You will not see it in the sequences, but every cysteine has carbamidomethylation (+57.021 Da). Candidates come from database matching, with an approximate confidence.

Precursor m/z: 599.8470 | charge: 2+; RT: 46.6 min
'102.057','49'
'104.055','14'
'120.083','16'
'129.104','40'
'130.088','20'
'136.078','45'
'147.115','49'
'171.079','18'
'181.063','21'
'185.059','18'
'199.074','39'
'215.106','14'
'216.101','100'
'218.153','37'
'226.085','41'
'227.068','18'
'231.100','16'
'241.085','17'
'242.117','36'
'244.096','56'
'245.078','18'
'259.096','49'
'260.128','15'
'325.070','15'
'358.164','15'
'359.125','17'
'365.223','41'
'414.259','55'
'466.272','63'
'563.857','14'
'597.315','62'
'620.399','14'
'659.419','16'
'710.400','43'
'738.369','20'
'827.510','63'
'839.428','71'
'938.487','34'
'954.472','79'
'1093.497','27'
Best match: EELPAAIQSIK
P(correct): 90%
Chemical formula: C53H91N13O18; Calculated monoisotopic mass: 1197.6605 Da; Intensity explained: 27%; Bond coverage: 4 of 10; Stretches of unproven order: P4-A5, A6-I10
Annotated peaks: 102.057 is a1, 129.104 is y1-18, 130.088 is y1-17, 147.115 is y1, 231.100 is a2, 241.085 is b2-18, 259.096 is b2, 414.259 is y8^2+, 659.419 is y6, 827.510 is y8

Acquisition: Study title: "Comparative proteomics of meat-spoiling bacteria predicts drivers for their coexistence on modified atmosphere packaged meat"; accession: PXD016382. Recorded for this sample: material: bacterial cells; medium: meat simulation medium; time: exponential growth phase. Cleaved with trypsin. Fragment spectra were generated by HCD and measured on Q Exactive HF-X.